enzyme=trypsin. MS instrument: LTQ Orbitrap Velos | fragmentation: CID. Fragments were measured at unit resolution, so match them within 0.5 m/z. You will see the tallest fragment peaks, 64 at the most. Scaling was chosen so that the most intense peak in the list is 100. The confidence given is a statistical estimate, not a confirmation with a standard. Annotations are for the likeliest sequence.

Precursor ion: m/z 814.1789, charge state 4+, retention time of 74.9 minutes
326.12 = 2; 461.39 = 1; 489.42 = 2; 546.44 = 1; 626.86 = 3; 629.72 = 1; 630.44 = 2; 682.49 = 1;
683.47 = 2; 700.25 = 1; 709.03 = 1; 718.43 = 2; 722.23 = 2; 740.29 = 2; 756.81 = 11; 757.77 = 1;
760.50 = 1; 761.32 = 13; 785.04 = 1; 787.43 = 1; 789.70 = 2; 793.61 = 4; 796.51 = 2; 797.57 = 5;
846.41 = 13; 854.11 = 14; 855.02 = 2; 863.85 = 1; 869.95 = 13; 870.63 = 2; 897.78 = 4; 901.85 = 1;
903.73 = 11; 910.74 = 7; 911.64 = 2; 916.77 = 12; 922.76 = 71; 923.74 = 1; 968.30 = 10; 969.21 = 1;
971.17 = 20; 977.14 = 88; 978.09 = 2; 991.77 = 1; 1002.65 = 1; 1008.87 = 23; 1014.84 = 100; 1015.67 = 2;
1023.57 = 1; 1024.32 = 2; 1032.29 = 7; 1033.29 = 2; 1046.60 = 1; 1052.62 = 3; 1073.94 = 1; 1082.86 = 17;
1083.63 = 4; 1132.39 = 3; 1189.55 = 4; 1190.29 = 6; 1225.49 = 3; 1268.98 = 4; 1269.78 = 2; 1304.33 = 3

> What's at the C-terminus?
Lysine, written K.

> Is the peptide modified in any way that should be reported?
No modification to report.

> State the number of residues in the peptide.
Residue count: 29.

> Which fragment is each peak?
mz,ion
626.86,y10++
683.47,y11++
797.57,y13++
854.11,y14++
910.74,y15++
968.30,y16++
1032.29,y17++
1082.86,y18++
1132.39,y19++
1189.55,y20++
793.61,y20+++
1225.49,y21++
1268.98,y22++
846.41,y22+++
1304.33,y23++
869.95,y23+++
903.73,y24+++
922.76,y25+++
977.14,y26+++
1014.84,y27+++
489.42,b4
971.17,y26-H2O+++ or y26-NH3+++
1008.87,y27-H2O+++ or y27-NH3+++

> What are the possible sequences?
* VLLYGTASADVTQDIIDLLNNQYKQDSKK (very strong)

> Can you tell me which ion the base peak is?
m/z 1014.84: y27+++, the last 27 residues (LYGTASADVTQDIIDLLNNQYKQDSKK), charge 3+.

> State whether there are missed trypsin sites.
Cleavage was missed after K24 and K28, for a total of 2.

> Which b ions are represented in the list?
b4.

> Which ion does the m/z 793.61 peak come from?
The peak at m/z 793.61 comes from y20+++, that is, the last 20 residues (DVTQDIIDLLNNQYKQDSKK), charge 3+.